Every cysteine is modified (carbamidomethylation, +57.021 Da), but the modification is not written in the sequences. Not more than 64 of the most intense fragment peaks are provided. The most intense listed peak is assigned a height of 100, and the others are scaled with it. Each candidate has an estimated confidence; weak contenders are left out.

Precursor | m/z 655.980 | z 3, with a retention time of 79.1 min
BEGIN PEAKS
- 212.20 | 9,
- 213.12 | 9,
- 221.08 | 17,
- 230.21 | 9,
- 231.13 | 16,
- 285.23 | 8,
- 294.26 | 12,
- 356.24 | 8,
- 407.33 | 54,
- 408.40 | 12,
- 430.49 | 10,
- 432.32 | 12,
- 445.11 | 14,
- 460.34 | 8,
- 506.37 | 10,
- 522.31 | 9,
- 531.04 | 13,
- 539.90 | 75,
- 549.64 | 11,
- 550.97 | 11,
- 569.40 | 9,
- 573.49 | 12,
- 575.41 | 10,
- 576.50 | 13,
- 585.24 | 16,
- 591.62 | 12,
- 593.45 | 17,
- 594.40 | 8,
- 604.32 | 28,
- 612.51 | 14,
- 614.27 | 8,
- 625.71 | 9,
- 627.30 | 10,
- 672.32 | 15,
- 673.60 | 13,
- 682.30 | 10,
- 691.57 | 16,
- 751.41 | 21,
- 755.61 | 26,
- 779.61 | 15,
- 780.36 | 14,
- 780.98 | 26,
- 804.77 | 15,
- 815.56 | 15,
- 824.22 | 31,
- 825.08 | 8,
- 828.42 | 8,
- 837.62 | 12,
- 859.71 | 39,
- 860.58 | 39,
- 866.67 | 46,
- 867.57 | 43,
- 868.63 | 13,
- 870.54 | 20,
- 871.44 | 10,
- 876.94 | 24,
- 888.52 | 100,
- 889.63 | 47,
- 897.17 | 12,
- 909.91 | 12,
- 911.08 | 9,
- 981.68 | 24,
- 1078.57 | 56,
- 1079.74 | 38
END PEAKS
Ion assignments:
- y2, 294.26
- y3, 407.33
- y4, 522.31
- y5, 593.45
- y6, 779.61
- y7, 866.67
- y8, 981.68
- y9, 1078.57
- y9²⁺, 539.90
- y12²⁺, 755.61
- y13²⁺, 824.22
- y14²⁺, 859.71
- y15²⁺, 909.91
- b5, 604.32
- b6, 751.41
- b7, 888.52
- b9²⁺, 550.97
- y5-H2O, 575.41
- y3 iso1, 408.40
- b7 iso1, 889.63
- y9 iso1, 1079.74
Possible sequences:
1. FTAHFFHPDSWADLFK, 99%
Modifications: none
Formula: C97H124N22O23
Calculated mass: 1964.9210 Da
Share of listed intensity explained: 54%
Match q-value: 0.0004

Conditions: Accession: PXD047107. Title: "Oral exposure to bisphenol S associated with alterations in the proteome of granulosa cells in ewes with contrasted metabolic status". Taxonomy: Ovis aries. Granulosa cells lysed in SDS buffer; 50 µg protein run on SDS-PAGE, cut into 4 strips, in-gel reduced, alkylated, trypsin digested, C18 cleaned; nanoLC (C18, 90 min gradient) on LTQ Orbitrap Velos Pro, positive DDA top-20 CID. Conditions of this sample: strain: Ile-de-France; material: granulosa cells from preovulatory follicles; fraction: gel band 3. Protease: trypsin. Acquisition was done on LTQ Orbitrap Velos. Fragment m/z values are accurate only to about 0.5.